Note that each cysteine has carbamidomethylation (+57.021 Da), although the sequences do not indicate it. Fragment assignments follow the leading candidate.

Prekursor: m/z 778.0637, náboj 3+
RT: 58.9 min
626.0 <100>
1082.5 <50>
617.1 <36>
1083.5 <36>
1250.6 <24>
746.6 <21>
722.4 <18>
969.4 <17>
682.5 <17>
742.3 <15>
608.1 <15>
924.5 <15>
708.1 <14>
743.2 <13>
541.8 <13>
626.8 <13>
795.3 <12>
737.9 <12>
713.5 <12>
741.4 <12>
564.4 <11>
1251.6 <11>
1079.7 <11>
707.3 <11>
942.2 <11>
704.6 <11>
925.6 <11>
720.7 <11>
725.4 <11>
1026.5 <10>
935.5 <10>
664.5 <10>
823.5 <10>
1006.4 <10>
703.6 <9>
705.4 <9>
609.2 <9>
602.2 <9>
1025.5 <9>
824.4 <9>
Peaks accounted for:
541.8 → b9^2
564.4 → y4
617.1 → y11-H2O^2
626.0 → y11^2
682.5 → y12^2
722.4 → y6
741.4 → b6-H2O
742.3 → b6-NH3
746.6 → b13-H2O^2
823.5 → y7
924.5 → y8
925.6 → y8+i
969.4 → b8
1006.4 → b18^2
1025.5 → y9
1079.7 → b19^2
1082.5 → b9
1083.5 → b9+i
1250.6 → y11
1251.6 → y11+i
Putative peptide: NHCVFTPLLPQTTTGTLEFR
Match confidence: good
Runners-up: n/a
Mods: only the fixed ones
Molecular formula: C104H162N28O31S
Matched intensity: 67%
Bond coverage: 9 of 19
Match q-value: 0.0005
Precursor neutral mass: 2331.169 Da
Residues the ladder does not order: N1-L8, P10-Q11, G15-T16, L17-E18

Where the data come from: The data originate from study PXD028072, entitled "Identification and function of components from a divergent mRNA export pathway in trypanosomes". Organism: Trypanosoma cruzi Dm28c. Digestion protease: trypsin. Run on LTQ Orbitrap XL ETD. The fragment scans are low resolution (about ±0.5 m/z).